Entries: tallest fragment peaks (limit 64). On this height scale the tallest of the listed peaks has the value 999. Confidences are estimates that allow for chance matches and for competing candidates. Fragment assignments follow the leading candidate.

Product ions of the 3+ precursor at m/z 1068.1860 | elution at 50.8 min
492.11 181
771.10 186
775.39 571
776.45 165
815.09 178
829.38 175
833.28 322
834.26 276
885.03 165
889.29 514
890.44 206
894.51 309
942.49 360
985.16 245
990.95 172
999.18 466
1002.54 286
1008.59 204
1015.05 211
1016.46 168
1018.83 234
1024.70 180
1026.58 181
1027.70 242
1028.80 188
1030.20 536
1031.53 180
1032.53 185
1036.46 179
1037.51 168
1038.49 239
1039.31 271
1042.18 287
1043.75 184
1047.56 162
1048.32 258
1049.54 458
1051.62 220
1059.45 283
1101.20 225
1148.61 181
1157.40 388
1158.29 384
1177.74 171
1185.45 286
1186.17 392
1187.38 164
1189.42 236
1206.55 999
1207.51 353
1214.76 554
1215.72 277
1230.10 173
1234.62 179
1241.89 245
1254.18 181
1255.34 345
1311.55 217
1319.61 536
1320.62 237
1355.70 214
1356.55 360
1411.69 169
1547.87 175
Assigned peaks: 492.11 y4, 775.39 y7 +PAD, 889.29 y8 +N, 1002.54 y9 +L, 1059.45 y10 +G, 1206.55 y11 +F, 1319.61 y12 +I, 1547.87 y14 +LD, 1008.59 y18(2+), 1185.45 y21(2+) +PEK, 1030.20 y27(3+), 833.28 b7, 771.10 b13(2+), 885.03 b15(2+) +DL, 942.49 b16(2+) +D, 999.18 b17(2+) +I, 1101.20 b19(2+) +FG, 1157.40 b20(2+) +L, 1214.76 b21(2+) +N, 1356.55 b24(2+) +PAD, 1148.61 b20-H2O(2+), 1411.69 b25-H2O(2+), 1254.18 y22(2+) or b22-H2O(2+), 776.45 y7 iso1, 890.44 y8 iso1, 1207.51 y11 iso1, 1320.62 y12 iso1
Sequence: DSFMSQHPEKPKKDLDIFGLNPADESTR, fairly confident
Modified residues: none; Molecular formula: C139H216N38O47S; Share of listed intensity explained: 52%; Bonds covered: 13 of 27; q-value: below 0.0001; Protein's organism: Mus musculus; Neutral mass: 3201.536 Da; Order not fixed by the main ion series: S2-H7, P8-K10, P11-K13, P22-D24, E25-R28

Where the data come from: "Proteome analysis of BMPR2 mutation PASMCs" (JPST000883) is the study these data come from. Taxon: Mus musculus. Conditions of this sample: material: pulmonary artery smooth muscle cells; genotype: BMPR2 mutant, PERK conditional knockout; treatment: hypoxia. Protein digestion was performed with trypsin. Analysis was carried out on Orbitrap Fusion ETD. Expect fragment mass errors of up to 0.5 m/z.